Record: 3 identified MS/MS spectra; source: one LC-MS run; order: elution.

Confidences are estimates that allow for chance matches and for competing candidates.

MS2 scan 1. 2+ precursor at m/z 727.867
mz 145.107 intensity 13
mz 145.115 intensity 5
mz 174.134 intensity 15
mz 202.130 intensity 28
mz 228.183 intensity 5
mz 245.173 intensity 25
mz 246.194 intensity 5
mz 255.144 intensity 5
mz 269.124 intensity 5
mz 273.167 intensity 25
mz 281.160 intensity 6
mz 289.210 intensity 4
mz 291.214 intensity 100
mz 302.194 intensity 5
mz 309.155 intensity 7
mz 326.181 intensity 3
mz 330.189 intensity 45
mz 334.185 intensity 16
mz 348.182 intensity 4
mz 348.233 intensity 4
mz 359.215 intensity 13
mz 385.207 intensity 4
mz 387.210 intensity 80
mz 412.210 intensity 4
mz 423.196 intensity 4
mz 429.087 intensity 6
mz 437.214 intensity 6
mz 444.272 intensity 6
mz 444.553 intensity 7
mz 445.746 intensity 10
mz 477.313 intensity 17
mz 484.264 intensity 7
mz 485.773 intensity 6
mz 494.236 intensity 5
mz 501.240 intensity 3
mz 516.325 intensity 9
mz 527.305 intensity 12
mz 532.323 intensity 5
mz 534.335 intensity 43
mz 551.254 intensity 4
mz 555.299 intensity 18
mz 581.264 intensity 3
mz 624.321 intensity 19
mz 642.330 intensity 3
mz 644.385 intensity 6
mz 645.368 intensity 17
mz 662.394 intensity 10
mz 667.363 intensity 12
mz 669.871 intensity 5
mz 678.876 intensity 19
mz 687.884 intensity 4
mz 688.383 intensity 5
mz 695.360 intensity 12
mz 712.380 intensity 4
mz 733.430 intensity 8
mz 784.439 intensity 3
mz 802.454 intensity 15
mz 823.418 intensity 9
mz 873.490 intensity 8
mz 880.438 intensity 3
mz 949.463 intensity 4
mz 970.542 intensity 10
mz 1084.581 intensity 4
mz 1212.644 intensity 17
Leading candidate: (+144.10)-GAGGPAS(+79.97)AQGSVK(+144.10) (0.99)
Peaks accounted for:
mz 145.107 intensity 13 [unknown]
mz 145.115 intensity 5 [unknown]
mz 174.134 intensity 15 [a1]
mz 202.130 intensity 28 [b1]
mz 228.183 intensity 5 [unknown]
mz 245.173 intensity 25 [a2]
mz 246.194 intensity 5 [unknown]
mz 255.144 intensity 5 [unknown]
mz 269.124 intensity 5 [unknown]
mz 273.167 intensity 25 [b2]
mz 281.160 intensity 6 [unknown]
mz 289.210 intensity 4 [unknown]
mz 291.214 intensity 100 [y1]
mz 302.194 intensity 5 [a3]
mz 309.155 intensity 7 [unknown]
mz 326.181 intensity 3 [unknown]
mz 330.189 intensity 45 [b3]
mz 334.185 intensity 16 [unknown]
mz 348.182 intensity 4 [unknown]
mz 348.233 intensity 4 [unknown]
mz 359.215 intensity 13 [a4]
mz 385.207 intensity 4 [unknown]
mz 387.210 intensity 80 [b4]
mz 412.210 intensity 4 [unknown]
mz 423.196 intensity 4 [unknown]
mz 429.087 intensity 6 [unknown]
mz 437.214 intensity 6 [unknown]
mz 444.272 intensity 6 [unknown]
mz 444.553 intensity 7 [unknown]
mz 445.746 intensity 10 [unknown]
mz 477.313 intensity 17 [y3]
mz 484.264 intensity 7 [b5]
mz 485.773 intensity 6 [y9-H3PO4 2+]
mz 494.236 intensity 5 [unknown]
mz 501.240 intensity 3 [unknown]
mz 516.325 intensity 9 [y4-H2O]
mz 527.305 intensity 12 [a6]
mz 532.323 intensity 5 [unknown]
mz 534.335 intensity 43 [y4]
mz 551.254 intensity 4 [unknown]
mz 555.299 intensity 18 [b6]
mz 581.264 intensity 3 [unknown]
mz 624.321 intensity 19 [b7-H3PO4]
mz 642.330 intensity 3 [unknown]
mz 644.385 intensity 6 [y5-H2O]
mz 645.368 intensity 17 [y5-NH3]
mz 662.394 intensity 10 [y5]
mz 667.363 intensity 12 [unknown]
mz 669.871 intensity 5 [unknown]
mz 678.876 intensity 19 [parent-H3PO4 2+]
mz 687.884 intensity 4 [unknown]
mz 688.383 intensity 5 [unknown]
mz 695.360 intensity 12 [b8-H3PO4]
mz 712.380 intensity 4 [unknown]
mz 733.430 intensity 8 [y6]
mz 784.439 intensity 3 [unknown]
mz 802.454 intensity 15 [y7-H3PO4]
mz 823.418 intensity 9 [b9-H3PO4]
mz 873.490 intensity 8 [y8-H3PO4]
mz 880.438 intensity 3 [b10-H3PO4]
mz 949.463 intensity 4 [unknown]
mz 970.542 intensity 10 [y9-H3PO4]
mz 1084.581 intensity 4 [y11-H3PO4]
mz 1212.644 intensity 17 [unknown]

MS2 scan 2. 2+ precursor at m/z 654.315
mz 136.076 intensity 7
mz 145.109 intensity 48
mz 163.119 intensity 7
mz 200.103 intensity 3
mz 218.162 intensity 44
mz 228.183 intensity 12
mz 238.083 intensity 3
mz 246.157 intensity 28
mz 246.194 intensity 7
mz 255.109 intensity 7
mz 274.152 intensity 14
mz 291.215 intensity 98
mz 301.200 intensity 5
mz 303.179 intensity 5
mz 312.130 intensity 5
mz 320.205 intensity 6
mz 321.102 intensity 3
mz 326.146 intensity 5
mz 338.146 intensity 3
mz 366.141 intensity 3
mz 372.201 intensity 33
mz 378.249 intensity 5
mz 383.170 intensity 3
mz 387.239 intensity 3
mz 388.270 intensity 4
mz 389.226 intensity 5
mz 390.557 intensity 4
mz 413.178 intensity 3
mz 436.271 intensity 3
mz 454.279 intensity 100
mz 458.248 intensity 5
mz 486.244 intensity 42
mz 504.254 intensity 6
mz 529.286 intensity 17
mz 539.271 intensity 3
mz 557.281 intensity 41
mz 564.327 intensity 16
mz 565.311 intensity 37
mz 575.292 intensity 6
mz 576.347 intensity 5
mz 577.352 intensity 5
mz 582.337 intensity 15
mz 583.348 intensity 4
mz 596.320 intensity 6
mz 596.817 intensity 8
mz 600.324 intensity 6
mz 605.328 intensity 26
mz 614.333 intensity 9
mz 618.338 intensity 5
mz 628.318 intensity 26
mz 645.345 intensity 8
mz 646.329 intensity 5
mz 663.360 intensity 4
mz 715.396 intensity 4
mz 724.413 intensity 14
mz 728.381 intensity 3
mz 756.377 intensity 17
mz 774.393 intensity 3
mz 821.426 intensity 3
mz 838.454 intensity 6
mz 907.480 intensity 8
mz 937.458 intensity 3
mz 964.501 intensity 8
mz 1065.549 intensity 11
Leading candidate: (+144.10)-TGS(+79.97)NAAQYK(+144.10) (0.99)
Peaks accounted for:
mz 136.076 intensity 7 [immonium Y]
mz 145.109 intensity 48 [tag ion]
mz 163.119 intensity 7 [unknown]
mz 200.103 intensity 3 [AQ internal]
mz 218.162 intensity 44 [a1]
mz 228.183 intensity 12 [unknown]
mz 238.083 intensity 3 [unknown]
mz 246.157 intensity 28 [b1]
mz 246.194 intensity 7 [unknown]
mz 255.109 intensity 7 [unknown]
mz 274.152 intensity 14 [unknown]
mz 291.215 intensity 98 [y1]
mz 301.200 intensity 5 [unknown]
mz 303.179 intensity 5 [b2]
mz 312.130 intensity 5 [unknown]
mz 320.205 intensity 6 [unknown]
mz 321.102 intensity 3 [unknown]
mz 326.146 intensity 5 [unknown]
mz 338.146 intensity 3 [unknown]
mz 366.141 intensity 3 [unknown]
mz 372.201 intensity 33 [b3-H3PO4]
mz 378.249 intensity 5 [unknown]
mz 383.170 intensity 3 [unknown]
mz 387.239 intensity 3 [unknown]
mz 388.270 intensity 4 [unknown]
mz 389.226 intensity 5 [unknown]
mz 390.557 intensity 4 [unknown]
mz 413.178 intensity 3 [unknown]
mz 436.271 intensity 3 [y2-H2O]
mz 454.279 intensity 100 [y2]
mz 458.248 intensity 5 [unknown]
mz 486.244 intensity 42 [b4-H3PO4]
mz 504.254 intensity 6 [unknown]
mz 529.286 intensity 17 [unknown]
mz 539.271 intensity 3 [unknown]
mz 557.281 intensity 41 [b5-H3PO4]
mz 564.327 intensity 16 [y3-H2O]
mz 565.311 intensity 37 [y3-NH3]
mz 575.292 intensity 6 [unknown]
mz 576.347 intensity 5 [unknown]
mz 577.352 intensity 5 [unknown]
mz 582.337 intensity 15 [y3]
mz 583.348 intensity 4 [unknown]
mz 596.320 intensity 6 [unknown]
mz 596.817 intensity 8 [unknown]
mz 600.324 intensity 6 [unknown]
mz 605.328 intensity 26 [parent-H3PO4 2+]
mz 614.333 intensity 9 [unknown]
mz 618.338 intensity 5 [unknown]
mz 628.318 intensity 26 [b6-H3PO4]
mz 645.345 intensity 8 [unknown]
mz 646.329 intensity 5 [unknown]
mz 663.360 intensity 4 [unknown]
mz 715.396 intensity 4 [unknown]
mz 724.413 intensity 14 [y5]
mz 728.381 intensity 3 [unknown]
mz 756.377 intensity 17 [b7-H3PO4]
mz 774.393 intensity 3 [unknown]
mz 821.426 intensity 3 [y6-NH3]
mz 838.454 intensity 6 [y6]
mz 907.480 intensity 8 [y7-H3PO4]
mz 937.458 intensity 3 [unknown]
mz 964.501 intensity 8 [y8-H3PO4]
mz 1065.549 intensity 11 [unknown]

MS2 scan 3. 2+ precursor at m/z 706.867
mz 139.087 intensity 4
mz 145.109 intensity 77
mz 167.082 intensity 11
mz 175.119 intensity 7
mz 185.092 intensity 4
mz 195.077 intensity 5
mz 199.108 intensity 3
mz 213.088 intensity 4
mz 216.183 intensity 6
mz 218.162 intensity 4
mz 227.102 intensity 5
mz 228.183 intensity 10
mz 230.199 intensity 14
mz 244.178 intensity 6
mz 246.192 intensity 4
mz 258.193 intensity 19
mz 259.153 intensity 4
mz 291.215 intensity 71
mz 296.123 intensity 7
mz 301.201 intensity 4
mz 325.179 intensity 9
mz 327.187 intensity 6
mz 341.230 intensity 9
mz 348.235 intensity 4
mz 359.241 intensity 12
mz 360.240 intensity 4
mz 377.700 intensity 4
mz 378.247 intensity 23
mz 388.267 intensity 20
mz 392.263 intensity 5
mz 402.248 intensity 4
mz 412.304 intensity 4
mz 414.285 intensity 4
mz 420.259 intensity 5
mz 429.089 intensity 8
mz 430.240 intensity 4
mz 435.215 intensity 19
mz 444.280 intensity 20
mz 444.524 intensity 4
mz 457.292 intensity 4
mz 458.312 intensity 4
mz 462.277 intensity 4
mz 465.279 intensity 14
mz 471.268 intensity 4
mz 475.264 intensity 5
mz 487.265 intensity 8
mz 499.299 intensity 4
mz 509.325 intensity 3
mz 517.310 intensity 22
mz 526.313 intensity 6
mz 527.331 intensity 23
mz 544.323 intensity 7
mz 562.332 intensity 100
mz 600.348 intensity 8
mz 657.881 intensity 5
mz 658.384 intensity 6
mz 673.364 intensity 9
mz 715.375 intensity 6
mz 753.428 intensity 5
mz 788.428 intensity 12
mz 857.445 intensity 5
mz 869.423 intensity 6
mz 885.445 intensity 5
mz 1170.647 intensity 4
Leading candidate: (+144.10)-LTVS(+79.97)PEPSSK(+144.10) (0.99)
Peaks accounted for:
mz 139.087 intensity 4 [unknown]
mz 145.109 intensity 77 [tag ion]
mz 167.082 intensity 11 [PS-H2O internal]
mz 175.119 intensity 7 [unknown]
mz 185.092 intensity 4 [PS internal]
mz 195.077 intensity 5 [unknown]
mz 199.108 intensity 3 [PE-CO internal]
mz 213.088 intensity 4 [unknown]
mz 216.183 intensity 6 [unknown]
mz 218.162 intensity 4 [unknown]
mz 227.102 intensity 5 [PE internal]
mz 228.183 intensity 10 [unknown]
mz 230.199 intensity 14 [a1]
mz 244.178 intensity 6 [unknown]
mz 246.192 intensity 4 [unknown]
mz 258.193 intensity 19 [b1]
mz 259.153 intensity 4 [unknown]
mz 291.215 intensity 71 [y1]
mz 296.123 intensity 7 [unknown]
mz 301.201 intensity 4 [unknown]
mz 325.179 intensity 9 [unknown]
mz 327.187 intensity 6 [unknown]
mz 341.230 intensity 9 [b2-H2O]
mz 348.235 intensity 4 [unknown]
mz 359.241 intensity 12 [b2]
mz 360.240 intensity 4 [y2-H2O]
mz 377.700 intensity 4 [unknown]
mz 378.247 intensity 23 [y2]
mz 388.267 intensity 20 [unknown]
mz 392.263 intensity 5 [unknown]
mz 402.248 intensity 4 [unknown]
mz 412.304 intensity 4 [unknown]
mz 414.285 intensity 4 [unknown]
mz 420.259 intensity 5 [unknown]
mz 429.089 intensity 8 [unknown]
mz 430.240 intensity 4 [unknown]
mz 435.215 intensity 19 [unknown]
mz 444.280 intensity 20 [unknown]
mz 444.524 intensity 4 [unknown]
mz 457.292 intensity 4 [unknown]
mz 458.312 intensity 4 [b3]
mz 462.277 intensity 4 [unknown]
mz 465.279 intensity 14 [y3]
mz 471.268 intensity 4 [unknown]
mz 475.264 intensity 5 [unknown]
mz 487.265 intensity 8 [unknown]
mz 499.299 intensity 4 [unknown]
mz 509.325 intensity 3 [unknown]
mz 517.310 intensity 22 [unknown]
mz 526.313 intensity 6 [unknown]
mz 527.331 intensity 23 [b4-H3PO4]
mz 544.323 intensity 7 [y4-H2O]
mz 562.332 intensity 100 [y4]
mz 600.348 intensity 8 [unknown]
mz 657.881 intensity 5 [parent-H3PO4 2+]
mz 658.384 intensity 6 [parent-H3PO4 2+ isotope]
mz 673.364 intensity 9 [y5-H2O]
mz 715.375 intensity 6 [unknown]
mz 753.428 intensity 5 [b6-H3PO4]
mz 788.428 intensity 12 [y6]
mz 857.445 intensity 5 [y7-H3PO4]
mz 869.423 intensity 6 [unknown]
mz 885.445 intensity 5 [unknown]
mz 1170.647 intensity 4 [unknown]

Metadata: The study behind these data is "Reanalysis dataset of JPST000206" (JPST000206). The material is from Homo sapiens. Quantitative phosphoproteomics comparing a metastatic clone of the colorectal cancer cell line HCT116 with its non-metastatic parent clone. The sample: strain: HCT116; material: cells; extract: IMAC phosphopeptide enrichment; itraq mix: metastatic clone (116, 117) and non-metastatic parent clone (114, 115). Proteins were cut into peptides with trypsin. Spectra were acquired on LTQ Orbitrap Velos.